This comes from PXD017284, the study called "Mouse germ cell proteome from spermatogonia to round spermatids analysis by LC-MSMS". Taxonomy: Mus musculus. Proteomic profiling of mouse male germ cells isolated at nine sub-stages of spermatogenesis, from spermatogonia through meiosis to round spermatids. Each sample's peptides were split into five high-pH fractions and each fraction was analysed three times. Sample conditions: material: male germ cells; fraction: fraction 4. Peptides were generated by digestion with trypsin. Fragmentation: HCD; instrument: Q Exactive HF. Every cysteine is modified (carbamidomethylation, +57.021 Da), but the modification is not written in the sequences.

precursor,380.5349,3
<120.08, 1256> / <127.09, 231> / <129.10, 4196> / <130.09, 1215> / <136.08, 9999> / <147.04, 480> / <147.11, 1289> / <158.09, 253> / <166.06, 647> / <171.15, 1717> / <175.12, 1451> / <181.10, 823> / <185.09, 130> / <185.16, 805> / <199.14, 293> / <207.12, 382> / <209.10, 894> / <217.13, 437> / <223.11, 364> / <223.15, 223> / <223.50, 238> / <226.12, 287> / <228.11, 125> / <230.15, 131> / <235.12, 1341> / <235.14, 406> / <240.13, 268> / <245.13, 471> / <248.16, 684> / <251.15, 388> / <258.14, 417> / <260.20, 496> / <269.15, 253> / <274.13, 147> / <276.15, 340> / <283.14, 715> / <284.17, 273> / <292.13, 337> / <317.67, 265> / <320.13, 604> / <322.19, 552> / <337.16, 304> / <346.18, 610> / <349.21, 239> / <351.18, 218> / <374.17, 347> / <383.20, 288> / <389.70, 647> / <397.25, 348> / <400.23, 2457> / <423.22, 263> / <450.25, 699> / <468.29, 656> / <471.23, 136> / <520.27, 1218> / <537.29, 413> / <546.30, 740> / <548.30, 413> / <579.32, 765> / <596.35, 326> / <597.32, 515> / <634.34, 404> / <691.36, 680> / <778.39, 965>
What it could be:
1. VVYSGPHPQR 99%
Bonds covered: 7 of 9
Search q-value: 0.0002
Organism: Mus musculus
Measured neutral mass: 1138.583 Da
Stretches of unproven order: P8-Q9
Assigned peaks: {"175.12": "y1", "400.23": "y3", "537.29": "y4", "269.15": "y4 2+", "634.34": "y5", "317.67": "y5 2+", "691.36": "y6", "346.18": "y6 2+", "778.39": "y7", "389.70": "y7 2+", "471.23": "y8 2+", "199.14": "b2", "158.09": "y1-NH3", "383.20": "y3-NH3", "171.15": "a2", "207.12": "internal PH-CO", "226.12": "internal PQ", "235.12": "internal PH", "136.08": "immonium Y"}